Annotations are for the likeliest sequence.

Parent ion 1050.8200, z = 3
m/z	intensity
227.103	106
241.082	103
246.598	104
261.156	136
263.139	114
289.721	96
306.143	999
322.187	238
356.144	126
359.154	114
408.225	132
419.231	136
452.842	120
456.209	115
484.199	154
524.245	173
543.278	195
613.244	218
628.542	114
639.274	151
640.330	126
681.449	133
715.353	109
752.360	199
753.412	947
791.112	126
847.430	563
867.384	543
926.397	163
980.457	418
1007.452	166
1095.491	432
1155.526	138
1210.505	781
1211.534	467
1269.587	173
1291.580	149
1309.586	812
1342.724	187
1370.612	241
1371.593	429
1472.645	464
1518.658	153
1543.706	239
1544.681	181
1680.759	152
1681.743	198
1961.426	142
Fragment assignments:
322.187: y2
524.245: y4
639.274: y5
752.360: y6
867.384: y7
980.457: y8
1095.491: y9
1210.505: y10
1309.586: y11
1472.645: y12
1543.706: y13
543.278: b5
640.330: b6
753.412: b7
1291.580: y11-H2O
263.139: b5-H2O²⁺
227.103: PE internal
356.144: PEE internal
359.154: DKD internal
456.209: DKDP internal
484.199: PEEQ internal
613.244: PEEQE internal
Peptide candidates:
- IADKDPIPEEQELEAYVDDIDIDSDFR	fairly confident, 90%
Mods: none; Molecular formula: C137H208N32O53; Monoisotopic mass: 3149.4564 Da; Mass error: -5.8 ppm; Explained intensity: 55%; Protein's organism: Homo sapiens; Order taken from the database: I1-D5, P8-E14, S24-D25, F26-R27

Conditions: The sample originates from Homo sapiens. Sample details: material: cultured cells; medium: RPMI 1640 with 10% fetal calf serum. Fragmentation mode: HCD.